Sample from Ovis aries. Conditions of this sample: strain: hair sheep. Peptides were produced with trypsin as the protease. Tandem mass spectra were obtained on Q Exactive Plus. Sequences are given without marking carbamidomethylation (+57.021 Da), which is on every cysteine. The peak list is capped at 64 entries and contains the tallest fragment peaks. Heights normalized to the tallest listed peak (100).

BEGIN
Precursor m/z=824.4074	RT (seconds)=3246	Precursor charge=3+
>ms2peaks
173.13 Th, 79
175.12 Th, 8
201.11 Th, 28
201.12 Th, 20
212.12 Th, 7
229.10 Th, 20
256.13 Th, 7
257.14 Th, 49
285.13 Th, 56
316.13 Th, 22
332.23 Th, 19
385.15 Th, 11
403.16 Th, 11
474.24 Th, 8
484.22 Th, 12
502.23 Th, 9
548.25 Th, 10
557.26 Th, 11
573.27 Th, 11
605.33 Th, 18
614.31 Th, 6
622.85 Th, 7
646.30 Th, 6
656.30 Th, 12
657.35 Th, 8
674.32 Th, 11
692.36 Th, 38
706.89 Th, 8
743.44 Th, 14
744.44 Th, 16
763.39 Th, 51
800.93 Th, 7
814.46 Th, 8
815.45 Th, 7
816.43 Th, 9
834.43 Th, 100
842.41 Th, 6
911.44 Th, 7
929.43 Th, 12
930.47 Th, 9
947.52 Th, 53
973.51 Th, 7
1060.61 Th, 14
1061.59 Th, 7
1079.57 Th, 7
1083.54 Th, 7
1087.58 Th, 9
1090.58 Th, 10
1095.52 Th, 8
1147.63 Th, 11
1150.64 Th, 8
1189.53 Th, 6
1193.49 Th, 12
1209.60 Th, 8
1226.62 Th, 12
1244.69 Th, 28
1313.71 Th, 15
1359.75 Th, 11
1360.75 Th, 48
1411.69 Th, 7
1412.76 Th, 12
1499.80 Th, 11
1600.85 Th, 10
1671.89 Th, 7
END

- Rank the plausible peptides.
  - TVPMSSVATSVS(+79.97)PSLIAASGTDGKK | 0.98

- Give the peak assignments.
  * 834.43 = y9
* 173.13 = a2
* 947.52 = y10
* 763.39 = y8
* 692.36 = y7
* 201.11 = internal PM-CO
* 1244.69 = y13
* 316.13 = internal PMS
* 201.12 = b2
* 229.10 = internal PM
* 332.23 = y3
* 605.33 = y6
* 1313.71 = y14-H3PO4
* 1412.76 = y15-H3PO4
* 403.16 = internal PMSS
* 1499.80 = y16-H3PO4
* 1147.63 = y12
* 573.27 = internal PMSSVA
* 1600.85 = y17-H3PO4
* 816.43 = y9-H2O
* 502.23 = internal PMSSV
* 706.89 = y15-H3PO4(2+)
* 800.93 = y17-H3PO4(2+)
* 1671.89 = y18-H3PO4
* 1411.69 = y14
* 622.85 = y13(2+)

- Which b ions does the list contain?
  b2.

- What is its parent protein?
  Uncharacterized protein (IQCN, A0AC11ESG5), residues 2572 to 2596.

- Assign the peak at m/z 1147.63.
  The ion y12 accounts for m/z 1147.63: the last 12 residues (SLIAASGTDGKK), charge 1+.